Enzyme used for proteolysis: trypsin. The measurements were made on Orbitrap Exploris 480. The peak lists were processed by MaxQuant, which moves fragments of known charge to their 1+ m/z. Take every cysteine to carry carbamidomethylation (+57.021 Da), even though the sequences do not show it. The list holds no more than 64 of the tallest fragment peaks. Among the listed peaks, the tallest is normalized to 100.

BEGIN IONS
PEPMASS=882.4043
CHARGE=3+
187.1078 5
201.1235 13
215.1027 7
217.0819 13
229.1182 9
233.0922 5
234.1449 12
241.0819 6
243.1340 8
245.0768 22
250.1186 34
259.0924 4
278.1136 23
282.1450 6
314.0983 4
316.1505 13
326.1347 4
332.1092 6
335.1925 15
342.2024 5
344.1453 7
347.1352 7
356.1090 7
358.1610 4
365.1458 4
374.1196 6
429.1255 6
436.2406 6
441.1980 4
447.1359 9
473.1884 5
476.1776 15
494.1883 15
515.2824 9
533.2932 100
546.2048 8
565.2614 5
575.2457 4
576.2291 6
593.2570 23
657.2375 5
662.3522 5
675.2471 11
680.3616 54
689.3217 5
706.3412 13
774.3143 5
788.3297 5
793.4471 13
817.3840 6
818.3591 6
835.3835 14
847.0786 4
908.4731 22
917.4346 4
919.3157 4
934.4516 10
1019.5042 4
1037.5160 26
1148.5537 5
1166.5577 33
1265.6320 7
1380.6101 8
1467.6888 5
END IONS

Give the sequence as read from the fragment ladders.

The precursor sits at m/z 882.4043 with charge 3+, so the neutral mass is 2644.191 Da.

y ladder, read from the C-terminal end, beginning with water plus a proton (19.018):
y2 234.1449: +215.1271 = a mass that would fit K + S
y3 335.1925: +101.0476 = T
y4 436.2406: +101.0481 = T
y5 533.2932: +97.0526 = P
y6 680.3616: +147.0684 = F
y7 793.4471: +113.0855 = L/I
y8 908.4731: +115.0260 = D
y9 1037.5160: +129.0429 = E
y10 1166.5577: +129.0417 = E
y11 1265.6320: +99.0743 = V
y13 1467.6888: +202.0568 = a mass that would fit D + S
From the last y ion to the whole peptide (MH+): 1177.51 = a stretch of undetermined residues

b ions: N-terminus first, starting mass one proton (1.007):
b2 278.1136: +277.1063 = a mass that would fit N + Y
b3 365.1458: +87.0322 = S
b4 494.1883: +129.0425 = E
b5 593.2570: +99.0687 = V
b6 706.3412: +113.0842 = L/I
b7 835.3835: +129.0423 = E
b8 934.4516: +99.0681 = V

The complement of y 1467.6888 lies 244.07 from b 934.4516: a mass that would fit D + E

Result: [gap 277.1063]SEVLEV[gap 244.07][gap 202.0568]VEEDLFPTT[gap 215.1271], incomplete where a mass is shown. Leu and Ile weigh the same, so both are written L.

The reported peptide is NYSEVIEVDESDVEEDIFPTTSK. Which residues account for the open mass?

- NY: calculated 277.106, observed 277.1063
- DE: calculated 244.070, observed 244.07
- SD: calculated 202.059, observed 202.0568
- SK: calculated 215.127, observed 215.1271
Peptide mass: 2644.192 Da (calculated).

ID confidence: 99%
Peaks accounted for: y5 at 533.2932 | y6 at 680.3616 | a2 at 250.1186 | y10 at 1166.5577 | y9 at 1037.5160 | b5 at 593.2570 | b2 at 278.1136 | y8 at 908.4731 | int(DE) at 245.0768 | b4-H2O at 476.1776 | y3 at 335.1925 | b4 at 494.1883 | b7 at 835.3835 | b6 at 706.3412 | y7 at 793.4471 | int(SEV) at 316.1505 | int(SE) at 217.0819 | int(EV-CO) at 201.1235 | y2 at 234.1449 | b8 at 934.4516 | int(EV) at 229.1182 | y5-H2O at 515.2824 | int(DESD) at 447.1359 | int(IE) at 243.1340 | y11 at 1265.6320 | int(EVD) at 344.1453 | int(EED-H2O) at 356.1090 | int(VD) at 215.1027 | b3-H2O at 347.1352 | y4 at 436.2406 | b7-NH3 at 818.3591 | int(EED) at 374.1196 | b5-NH3 at 576.2291 | int(EE-H2O) at 241.0819 | int(DES) at 332.1092 | int(EVDE) at 473.1884 | a5 at 565.2614 | int(VD-CO) at 187.1078 | int(EVI) at 342.2024 | y6-H2O at 662.3522 | y10-H2O at 1148.5537 | y13 at 1467.6888 | int(DES-H2O) at 314.0983 | b3 at 365.1458 | int(VEE) at 358.1610 | b5-H2O at 575.2457 | int(EE) at 259.0924 | y9-H2O at 1019.5042 | int(EVD-H2O) at 326.1347